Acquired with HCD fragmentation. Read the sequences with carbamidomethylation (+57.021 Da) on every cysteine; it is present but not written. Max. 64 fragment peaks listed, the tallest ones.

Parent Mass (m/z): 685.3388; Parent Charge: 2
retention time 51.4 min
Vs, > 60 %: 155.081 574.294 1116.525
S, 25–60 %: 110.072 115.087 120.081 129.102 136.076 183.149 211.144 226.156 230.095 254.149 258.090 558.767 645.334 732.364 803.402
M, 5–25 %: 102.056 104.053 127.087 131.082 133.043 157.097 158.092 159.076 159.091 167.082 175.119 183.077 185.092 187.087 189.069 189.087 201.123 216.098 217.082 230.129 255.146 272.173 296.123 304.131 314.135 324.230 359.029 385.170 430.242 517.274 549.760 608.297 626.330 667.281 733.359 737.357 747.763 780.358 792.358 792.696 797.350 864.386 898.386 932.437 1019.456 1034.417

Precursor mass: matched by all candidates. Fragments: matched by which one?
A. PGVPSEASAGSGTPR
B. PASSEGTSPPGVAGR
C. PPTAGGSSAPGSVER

A, that is, PGVPSEASAGSGTPR.

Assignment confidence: very high, 99%
Marked peaks: 102.056 E immonium, 127.087 a2, 129.102 GV-CO internal, 131.082 AS-CO internal, 155.081 b2, 157.097 GV internal, 158.092 y1-NH3, 159.076 AS internal, 167.082 PS-H2O internal, 175.119 y1, 185.092 PS internal, 189.087 SE-CO internal, 216.098 SAG internal, 217.082 SE internal, 226.156 a3, 254.149 b3, 255.146 y2-NH3, 272.173 y2, 296.123 PSE-H2O internal, 314.135 PSE internal, 385.170 PSEA internal, 430.242 y4, 517.274 y5, 549.760 y12-H2O++, 558.767 y12++, 574.294 y6, 608.297 y13++, 645.334 y7, 732.364 y8, 803.402 y9, 932.437 y10, 1116.525 y12